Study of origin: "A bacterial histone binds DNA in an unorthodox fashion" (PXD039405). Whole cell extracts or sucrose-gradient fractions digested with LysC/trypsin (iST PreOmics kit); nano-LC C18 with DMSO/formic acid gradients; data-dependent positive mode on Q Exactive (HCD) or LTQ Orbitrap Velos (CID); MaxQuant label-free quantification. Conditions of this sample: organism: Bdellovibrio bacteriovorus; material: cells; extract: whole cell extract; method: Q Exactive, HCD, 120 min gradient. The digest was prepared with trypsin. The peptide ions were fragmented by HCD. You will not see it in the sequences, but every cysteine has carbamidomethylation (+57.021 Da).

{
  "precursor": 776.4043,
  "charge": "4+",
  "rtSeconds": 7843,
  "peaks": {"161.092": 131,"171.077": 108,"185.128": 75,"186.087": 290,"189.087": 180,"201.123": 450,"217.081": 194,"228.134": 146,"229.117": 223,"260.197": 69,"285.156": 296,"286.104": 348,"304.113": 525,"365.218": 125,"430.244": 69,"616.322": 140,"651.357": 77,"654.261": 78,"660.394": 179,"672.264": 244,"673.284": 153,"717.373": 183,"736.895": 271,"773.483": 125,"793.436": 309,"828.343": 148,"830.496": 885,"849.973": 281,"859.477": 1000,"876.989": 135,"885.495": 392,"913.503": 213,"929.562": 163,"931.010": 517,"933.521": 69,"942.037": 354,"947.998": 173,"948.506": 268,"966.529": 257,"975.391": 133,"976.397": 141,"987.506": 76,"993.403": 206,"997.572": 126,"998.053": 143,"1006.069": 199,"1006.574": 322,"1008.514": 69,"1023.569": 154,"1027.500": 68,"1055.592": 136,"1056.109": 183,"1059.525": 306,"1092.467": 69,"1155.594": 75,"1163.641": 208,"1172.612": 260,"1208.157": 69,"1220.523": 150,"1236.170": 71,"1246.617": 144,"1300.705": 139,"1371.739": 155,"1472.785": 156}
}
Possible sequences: {"TSDLDTGSSEVQIALLTAKINDLTNHFAK": "near certain, 99%"}
Modifications: none
Theoretical neutral mass: 3101.5881 Da
Precursor error: +0.0 ppm
Matched intensity: 54%
Protein match: Small ribosomal subunit protein uS15 (rpsO, Q6MMS3)
Order taken from the database: T1-S2, L4-S8, S9-E10, N21-L23, N25-H26, F27-K29
Annotated peaks:
* 304.113 = b3
* 201.123 = y2-NH3
* 885.495 = y16(2+)
* 942.037 = y17(2+)
* 286.104 = b3-H2O
* 1006.574 = y18(2+) iso1
* 793.436 = y14(2+)
* 1059.525 = y9
* 849.973 = y15(2+)
* 736.895 = y13(2+)
* 1172.612 = y10
* 229.117 = int(DL)
* 1163.641 = y21(2+)
* 993.403 = b10
* 1006.069 = y18(2+)
* 217.081 = int(DT)
* 717.373 = y6
* 189.087 = b2
* 1472.785 = y13
* 1371.739 = y12
* 1220.523 = b12
* 228.134 = int(VQ)
* 976.397 = b10-H2O iso1
* 616.322 = y5
* 1300.705 = y11
* 1055.592 = y19(2+)
* 876.989 = y16-NH3(2+)
* 975.391 = b10-H2O
* 161.092 = a2
* 365.218 = y3
* 171.077 = b2-H2O
* 185.128 = int(IA)
* 1155.594 = y10-NH3
* 1092.467 = b11
* 933.521 = y17-NH3(2+)